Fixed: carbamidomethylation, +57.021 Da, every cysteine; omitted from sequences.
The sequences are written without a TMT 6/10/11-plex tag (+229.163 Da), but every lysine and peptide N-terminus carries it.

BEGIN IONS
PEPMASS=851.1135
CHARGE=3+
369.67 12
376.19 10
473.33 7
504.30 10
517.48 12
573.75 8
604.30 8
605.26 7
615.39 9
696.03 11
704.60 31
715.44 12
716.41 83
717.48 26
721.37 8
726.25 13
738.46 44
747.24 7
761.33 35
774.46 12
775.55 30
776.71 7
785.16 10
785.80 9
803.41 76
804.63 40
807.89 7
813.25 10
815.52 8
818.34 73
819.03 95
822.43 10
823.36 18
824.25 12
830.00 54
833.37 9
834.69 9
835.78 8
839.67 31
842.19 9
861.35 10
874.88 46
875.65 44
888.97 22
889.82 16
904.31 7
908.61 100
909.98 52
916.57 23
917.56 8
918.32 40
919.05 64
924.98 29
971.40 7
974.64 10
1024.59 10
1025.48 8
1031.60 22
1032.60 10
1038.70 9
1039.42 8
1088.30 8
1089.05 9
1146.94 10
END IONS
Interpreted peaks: y1 +K (376.19) | y2 +Q (504.30) | y4 +PD (716.41) | y5 +S (803.41) | y6 +I (916.57) | y7 +D (1031.60) | b6 (904.31) | b7(2+) +E (517.48) | b8(2+) +I (573.75) | b10(2+) +TC (704.60) | b11(2+) +L (761.33) | b12(2+) +D (818.34) | b13(2+) +I (874.88) | b14(2+) +S (918.32) | b16(2+) +PD (1024.59) | b9-18(2+) (615.39) | y4 M+1 (717.48) | y6 M+1 (917.56) | y7 M+1 (1032.60)
Best hit: LYGHGFEITCLDISPDQK
Conf.: 99%
Mods: only the fixed ones; Formula: C109[13C]8H181N25[15N]2O34S; Theoretical neutral mass: 2550.3194 Da; Matched intensity: 37%; Cleavages seen: 10 of 17; From protein: Elongator complex protein 2 (ELP2, P42935); Measured neutral mass: 2550.319 Da; Stretches of unproven order: L1-F6, T9-C10, P15-D16

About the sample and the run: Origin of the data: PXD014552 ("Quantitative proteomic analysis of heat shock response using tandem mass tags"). Organism of origin: Saccharomyces cerevisiae. Conditions of this sample: run type: fraction series; method: TMT 2-plex, multinotch SPS-MS3, Orbitrap Fusion; fraction: super-fraction 7. Fragment masses are of low resolution, good to about 0.5 m/z.